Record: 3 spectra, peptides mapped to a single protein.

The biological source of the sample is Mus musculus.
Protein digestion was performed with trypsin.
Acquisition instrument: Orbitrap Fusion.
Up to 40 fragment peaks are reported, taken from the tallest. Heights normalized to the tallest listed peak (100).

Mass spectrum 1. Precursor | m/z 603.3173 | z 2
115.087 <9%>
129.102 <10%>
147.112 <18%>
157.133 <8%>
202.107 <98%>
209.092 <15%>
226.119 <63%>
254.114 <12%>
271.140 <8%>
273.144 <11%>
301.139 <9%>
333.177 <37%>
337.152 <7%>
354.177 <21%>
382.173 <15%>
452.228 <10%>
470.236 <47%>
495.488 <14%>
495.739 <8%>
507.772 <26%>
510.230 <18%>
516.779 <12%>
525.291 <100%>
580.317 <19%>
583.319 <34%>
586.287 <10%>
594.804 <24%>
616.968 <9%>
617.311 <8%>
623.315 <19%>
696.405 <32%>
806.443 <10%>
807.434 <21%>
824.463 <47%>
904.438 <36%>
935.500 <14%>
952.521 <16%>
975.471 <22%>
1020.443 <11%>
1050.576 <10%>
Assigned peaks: y1 +K (147.112); y3 +GE (333.177); y4 +H (470.236); y5 +I (583.319); y6 +I (696.405); y7 +Q (824.463); y8 +Q (952.521); y9^2 +P (525.291); b2 +(+27.99)-QP (254.114); b3 +Q (382.173); b4 +Q (510.230); b5 +I (623.315); y1-H2O (129.102); y4-H2O (452.228); y7-NH3 (807.434); y8-NH3 (935.500); y9-NH3^2 (516.779); a2 (226.119); a3 (354.177); precursor-NH3^2 (594.804)
Suggested sequence: (+27.99)-QPQQIIHGEK
Posterior probability: 0.90

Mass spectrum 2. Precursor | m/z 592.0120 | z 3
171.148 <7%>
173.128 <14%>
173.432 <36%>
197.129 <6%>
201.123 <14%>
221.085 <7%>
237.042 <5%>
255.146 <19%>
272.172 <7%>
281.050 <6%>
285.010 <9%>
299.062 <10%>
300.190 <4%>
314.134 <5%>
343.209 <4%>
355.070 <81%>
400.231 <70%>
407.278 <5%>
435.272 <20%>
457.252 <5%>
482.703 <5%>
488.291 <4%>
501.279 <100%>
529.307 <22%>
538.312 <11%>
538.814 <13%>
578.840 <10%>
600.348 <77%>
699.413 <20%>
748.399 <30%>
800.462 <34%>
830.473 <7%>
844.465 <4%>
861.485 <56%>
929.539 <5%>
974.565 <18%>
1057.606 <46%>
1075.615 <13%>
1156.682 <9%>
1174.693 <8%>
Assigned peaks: y2 +PR (272.172); y3 +A (343.209); y4 +G (400.231); y5 +T (501.279); y6 +V (600.348); y7 +V (699.413); y8 +T (800.462); b4 (435.272); b7 +PTD (748.399); b8 +I (861.485); b9 +I (974.565); b10 +T (1075.615); b10^2 (538.312); b11 +V (1174.693); y2-NH3 (255.146); b10-H2O (1057.606); b10-H2O^2 (529.307); b11-H2O (1156.682); b11-H2O^2 (578.840); a4 (407.278); int(TV-CO) (173.128); int(TV) (201.123); int(TVV) (300.190); int(PTD) (314.134); b10^2 M+1 (538.814)
Suggested sequence: AILHPTDIITVVTGAPR
Posterior probability: 0.99

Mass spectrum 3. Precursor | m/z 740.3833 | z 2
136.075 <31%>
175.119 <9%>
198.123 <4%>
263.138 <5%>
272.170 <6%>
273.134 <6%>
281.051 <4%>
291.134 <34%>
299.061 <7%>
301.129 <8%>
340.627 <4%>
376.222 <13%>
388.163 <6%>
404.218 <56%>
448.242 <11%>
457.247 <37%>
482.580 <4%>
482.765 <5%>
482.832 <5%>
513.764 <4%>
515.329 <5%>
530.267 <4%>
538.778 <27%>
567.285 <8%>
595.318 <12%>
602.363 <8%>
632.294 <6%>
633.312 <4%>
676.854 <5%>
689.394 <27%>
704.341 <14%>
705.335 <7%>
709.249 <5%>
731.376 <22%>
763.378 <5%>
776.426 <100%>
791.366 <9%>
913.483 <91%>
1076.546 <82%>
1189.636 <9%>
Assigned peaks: y1 +R (175.119); y5 (515.329); y6 +S (602.363); y7 +S (689.394); y8 +S (776.426); y9 +H (913.483); y9^2 (457.247); y10 +Y (1076.546); y10^2 (538.778); y11 +I (1189.636); y11^2 (595.318); y12^2 +Y (676.854); b2 +(+27.99)-VY (291.134); b3 +I (404.218); b4 +Y (567.285); b5 +H (704.341); b6 +S (791.366); y9-H2O^2 (448.242); y10-NH3^2 (530.267); a2 (263.138); a3 (376.222); a6 (763.378); precursor-H2O^2 (731.376); int(YH-CO) (273.134); int(YH) (301.129); int(YHS) (388.163); imm. Y (136.075)
Suggested sequence: (+27.99)-VYIYHSSSGGLLR
Posterior probability: 0.90

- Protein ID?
  Integrin alpha-3 (Itga3, Q62470).

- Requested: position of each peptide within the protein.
  AILHPTDIITVVTGAPR (259-275), VYIYHSSSGGLLR (400-412), QPQQIIHGEK (413-422).

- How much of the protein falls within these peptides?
  Together they cover 40 out of 1053 residues (4%).